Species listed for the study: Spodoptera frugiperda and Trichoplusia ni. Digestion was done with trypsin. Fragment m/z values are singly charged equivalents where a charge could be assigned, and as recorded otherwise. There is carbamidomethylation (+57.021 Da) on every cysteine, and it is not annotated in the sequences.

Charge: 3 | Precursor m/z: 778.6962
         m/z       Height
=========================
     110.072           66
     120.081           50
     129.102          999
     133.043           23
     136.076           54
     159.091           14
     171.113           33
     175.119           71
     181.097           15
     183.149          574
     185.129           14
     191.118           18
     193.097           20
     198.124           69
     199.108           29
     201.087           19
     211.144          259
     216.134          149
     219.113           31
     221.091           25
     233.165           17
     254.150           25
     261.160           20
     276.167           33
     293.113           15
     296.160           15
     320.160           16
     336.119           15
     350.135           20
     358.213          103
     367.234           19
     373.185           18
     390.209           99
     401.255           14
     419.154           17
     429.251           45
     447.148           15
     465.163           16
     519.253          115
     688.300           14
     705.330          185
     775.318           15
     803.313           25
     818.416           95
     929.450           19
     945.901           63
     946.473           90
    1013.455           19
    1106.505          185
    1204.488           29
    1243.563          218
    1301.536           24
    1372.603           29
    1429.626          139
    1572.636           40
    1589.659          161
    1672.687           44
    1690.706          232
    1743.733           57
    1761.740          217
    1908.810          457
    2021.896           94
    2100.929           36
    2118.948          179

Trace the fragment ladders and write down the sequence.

The precursor appears at m/z 778.6962 with charge 3+; its neutral mass is 2333.067 Da.

y fragments, read from the C-terminus, starting with one water and one proton (19.018):
y1 175.119: +156.101 = R
y2 276.167: +101.048 = T
y3 390.209: +114.042 = N
y4 519.253: +129.044 = E
y5 705.330: +186.077 = W
y6 818.416: +113.086 = L/I
y7 946.473: +128.057 = Q
y8 1106.505: +160.032 = C(+57.02)
y9 1243.563: +137.058 = H
y10 1372.603: +129.040 = E
y11 1429.626: +57.023 = G
y12 1589.659: +160.033 = C(+57.02)
y13 1690.706: +101.047 = T
y14 1761.740: +71.034 = A
y15 1908.810: +147.070 = F
y16 2021.896: +113.086 = L/I
y17 2118.948: +97.052 = P
Between the last y ion and the whole peptide (MH+): 215.13 = a gap that fits K + S (order open)

Result: {215.13}PLFATCGEHCQLWENTR, incomplete where a mass is shown. Any L could be I.

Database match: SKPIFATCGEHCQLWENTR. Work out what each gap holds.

Gap 215.13 -> SK (215.127)
Total: 2333.068 Da calculated, 2333.067 Da from the precursor.

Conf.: high, 98%
Fragment ions: 110.072 [imm. H] | 120.081 [imm. F] | 133.043 [imm. C(cam)] | 159.091 [imm. W] | 175.119 [y1] | 183.149 [int. PI-CO] | 191.118 [int. FA-CO] | 198.124 [b2-H2O] | 199.108 [b2-NH3] | 211.144 [int. PI] | 216.134 [b2] | 219.113 [int. FA] | 233.165 [int. IF-CO] | 261.160 [int. IF] | 276.167 [y2] | 296.160 [b3-NH3] | 320.160 [int. FAT] | 358.213 [int. PIF] | 373.185 [y3-NH3] | 390.209 [y3] | 429.251 [int. PIFA] | 519.253 [y4] | 688.300 [y5-NH3] | 705.330 [y5] | 818.416 [y6] | 929.450 [y7-NH3] | 945.901 [y15-H2O(2+)] | 946.473 [y7] | 1106.505 [y8] | 1243.563 [y9] | 1372.603 [y10] | 1429.626 [y11] | 1572.636 [y12-NH3] | 1589.659 [y12] | 1672.687 [y13-H2O] | 1690.706 [y13] | 1743.733 [y14-H2O] | 1761.740 [y14] | 1908.810 [y15] | 2021.896 [y16] | 2100.929 [y17-H2O] | 2118.948 [y17]